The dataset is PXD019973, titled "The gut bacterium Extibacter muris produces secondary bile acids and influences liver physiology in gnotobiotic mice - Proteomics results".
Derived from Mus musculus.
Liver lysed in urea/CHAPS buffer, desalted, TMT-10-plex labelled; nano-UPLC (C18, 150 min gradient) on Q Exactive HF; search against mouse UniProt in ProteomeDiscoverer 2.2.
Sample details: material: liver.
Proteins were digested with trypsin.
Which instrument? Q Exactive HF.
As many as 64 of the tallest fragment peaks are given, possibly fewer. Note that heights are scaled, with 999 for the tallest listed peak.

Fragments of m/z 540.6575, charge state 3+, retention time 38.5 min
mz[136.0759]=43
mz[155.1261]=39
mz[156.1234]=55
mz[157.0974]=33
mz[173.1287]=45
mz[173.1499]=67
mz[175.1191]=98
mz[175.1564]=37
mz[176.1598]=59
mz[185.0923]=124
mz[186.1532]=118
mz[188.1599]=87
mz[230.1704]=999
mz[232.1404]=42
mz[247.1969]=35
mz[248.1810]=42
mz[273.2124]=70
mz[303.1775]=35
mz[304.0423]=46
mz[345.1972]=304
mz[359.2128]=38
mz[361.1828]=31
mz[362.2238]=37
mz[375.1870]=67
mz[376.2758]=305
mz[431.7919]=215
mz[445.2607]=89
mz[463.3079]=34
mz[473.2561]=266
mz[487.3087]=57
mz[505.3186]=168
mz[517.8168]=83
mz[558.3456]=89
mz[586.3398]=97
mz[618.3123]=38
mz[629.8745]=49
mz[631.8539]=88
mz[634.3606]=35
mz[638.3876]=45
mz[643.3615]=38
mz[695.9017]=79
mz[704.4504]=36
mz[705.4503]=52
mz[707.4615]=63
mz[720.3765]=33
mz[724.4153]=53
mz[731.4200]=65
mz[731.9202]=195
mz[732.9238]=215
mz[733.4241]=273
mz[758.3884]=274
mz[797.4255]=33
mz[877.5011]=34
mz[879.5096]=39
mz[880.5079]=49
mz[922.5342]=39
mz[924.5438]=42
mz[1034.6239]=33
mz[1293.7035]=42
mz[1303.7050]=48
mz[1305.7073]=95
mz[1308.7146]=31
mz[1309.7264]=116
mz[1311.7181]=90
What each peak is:
376.2758 y1+ +K(+229.16)
1034.6239 y5+
517.8168 y5++
359.2128 b1+ +(+229.16)-E
473.2561 b2+ +N
586.3398 b3+ +I
643.3615 b4+ +G
445.2607 a2+
558.3456 a3+
230.1704 whole tag
Matches: {"(+229.16)-ENIGK(+229.16)EDK(+229.16)": "fair", "(+229.16)-ENIGK(+229.16)DEK(+229.16)": "speculative"}
The peaks leave doubt about the order of one residue pair.